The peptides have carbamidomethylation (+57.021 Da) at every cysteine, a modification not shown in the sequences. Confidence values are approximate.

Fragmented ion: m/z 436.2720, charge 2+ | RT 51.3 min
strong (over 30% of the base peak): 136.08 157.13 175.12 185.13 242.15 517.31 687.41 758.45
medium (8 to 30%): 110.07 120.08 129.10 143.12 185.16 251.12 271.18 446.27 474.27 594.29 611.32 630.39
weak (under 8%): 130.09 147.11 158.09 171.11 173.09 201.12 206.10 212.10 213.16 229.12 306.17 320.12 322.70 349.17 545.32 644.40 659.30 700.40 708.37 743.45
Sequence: IAGIASAIR - 0.99
Calculated monoisotopic mass: 870.5287 Da | Error: +0.9 ppm | Explained intensity: 64% | Cleavages seen: 6 of 8 | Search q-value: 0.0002 | Source protein: adenine phosphoribosyltransferase (A0A3Q7H1L7) | Protein positions: 97-105 | Species: Solanum lycopersicum | Precursor neutral mass: 870.529 Da
Identified fragments: 143.12 is int(GI-CO), 157.13 is a2, 158.09 is y1-NH3, 171.11 is int(GI), 175.12 is y1, 185.13 is b2, 242.15 is b3, 271.18 is y2-NH3, 446.27 is y4, 517.31 is y5, 630.39 is y6, 687.41 is y7, 758.45 is y8

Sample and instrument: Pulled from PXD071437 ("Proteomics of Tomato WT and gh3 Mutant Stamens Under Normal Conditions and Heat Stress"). The sample was obtained from Solanum lycopersicum. The sample: strain: Micro-Tom; material: stamens from 10 mm floral buds. Digestion protease: trypsin. Acquisition was done on Q Exactive.